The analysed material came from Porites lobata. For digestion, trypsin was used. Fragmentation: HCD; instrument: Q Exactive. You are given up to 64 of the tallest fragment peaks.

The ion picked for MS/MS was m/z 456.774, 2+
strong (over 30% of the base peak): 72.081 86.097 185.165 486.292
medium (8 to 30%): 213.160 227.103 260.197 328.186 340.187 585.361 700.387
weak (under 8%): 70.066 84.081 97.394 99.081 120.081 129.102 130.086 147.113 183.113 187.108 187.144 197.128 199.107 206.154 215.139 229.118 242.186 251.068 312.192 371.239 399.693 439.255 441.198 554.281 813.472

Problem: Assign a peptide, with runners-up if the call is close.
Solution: VLDVPEIK
Confidence in the match: very strong

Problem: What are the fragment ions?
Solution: 70.07 = immonium P, 72.08 = immonium V, 84.08 = immonium K-NH3, 86.10 = immonium L/I, 129.10 = y1-H2O+, 130.09 = y1-NH3+, 147.11 = y1+, 185.17 = a2+, 197.13 = int(VP), 199.11 = int(PE-CO), 213.16 = b2+, 227.10 = int(PE), 229.12 = int(LD), 242.19 = y2-H2O+, 260.20 = y2+, 328.19 = b3+, 340.19 = int(PEI), 439.26 = int(VPEI), 441.20 = int(DVPE), 486.29 = y4+, 585.36 = y5+, 700.39 = y6+, 813.47 = y7+

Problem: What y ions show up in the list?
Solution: y1, y2, y4, y5, y6 and y7.

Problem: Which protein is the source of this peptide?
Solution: Glutathione S-transferase (PLOB_00001228, A0ABN8Q2C5), residues 203 to 210.